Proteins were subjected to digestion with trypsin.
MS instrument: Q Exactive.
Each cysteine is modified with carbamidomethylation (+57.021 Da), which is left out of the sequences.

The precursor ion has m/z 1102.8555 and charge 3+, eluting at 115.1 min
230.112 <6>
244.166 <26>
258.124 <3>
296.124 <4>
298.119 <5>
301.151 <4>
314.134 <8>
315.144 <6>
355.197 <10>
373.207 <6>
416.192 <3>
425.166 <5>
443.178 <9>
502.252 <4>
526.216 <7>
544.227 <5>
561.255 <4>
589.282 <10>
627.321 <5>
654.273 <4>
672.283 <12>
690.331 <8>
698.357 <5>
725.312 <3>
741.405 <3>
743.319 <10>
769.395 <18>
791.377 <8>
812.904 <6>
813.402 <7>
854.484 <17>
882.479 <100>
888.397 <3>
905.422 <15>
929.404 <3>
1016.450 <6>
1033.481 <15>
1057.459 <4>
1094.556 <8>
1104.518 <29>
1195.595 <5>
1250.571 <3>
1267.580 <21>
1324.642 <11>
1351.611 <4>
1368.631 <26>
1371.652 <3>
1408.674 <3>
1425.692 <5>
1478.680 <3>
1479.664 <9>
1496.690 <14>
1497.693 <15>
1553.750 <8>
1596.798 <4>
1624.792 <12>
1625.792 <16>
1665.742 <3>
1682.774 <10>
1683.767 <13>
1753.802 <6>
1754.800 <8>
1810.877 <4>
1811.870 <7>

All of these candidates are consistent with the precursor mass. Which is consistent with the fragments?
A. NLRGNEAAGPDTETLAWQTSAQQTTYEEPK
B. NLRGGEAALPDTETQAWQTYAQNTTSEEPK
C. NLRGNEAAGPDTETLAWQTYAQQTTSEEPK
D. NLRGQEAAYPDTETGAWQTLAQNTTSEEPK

NLRGGEAALPDTETQAWQTYAQNTTSEEPK, option B.

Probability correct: 99%
Annotation: 244.166: y2, 373.207: y3, 502.252: y4, 589.282: y5, 690.331: y6, 791.377: y7, 905.422: y8, 1033.481: y9, 1104.518: y10, 1267.580: y11, 1368.631: y12, 1496.690: y13, 1682.774: y14, 1753.802: y15, 627.321: b6, 698.357: b7, 769.395: b8, 882.479: b9, 1094.556: b11, 1324.642: b13, 1425.692: b14, 1553.750: b15, 1624.792: b16, 812.904: b16 2+, 1810.877: b17, 355.197: y3-H2O, 888.397: y8-NH3, 1016.450: y9-NH3, 1351.611: y12-NH3, 1478.680: y13-H2O, 1479.664: y13-NH3, 1665.742: y14-NH3, 1408.674: b14-NH3, 741.405: a8, 854.484: a9, 1596.798: a16, 230.112: int. TQ, 258.124: int. AW, 296.124: int. PDT-H2O, 301.151: int. TQA, 314.134: int. PDT, 315.144: int. WQ, 416.192: int. WQT, 443.178: int. PDTE, 544.227: int. PDTET, 672.283: int. PDTETQ, 813.402: b16 2+ 13C, 1497.693: y13 13C, 1625.792: b16 13C, 1683.767: y14 13C, 1754.800: y15 13C, 1811.870: b17 13C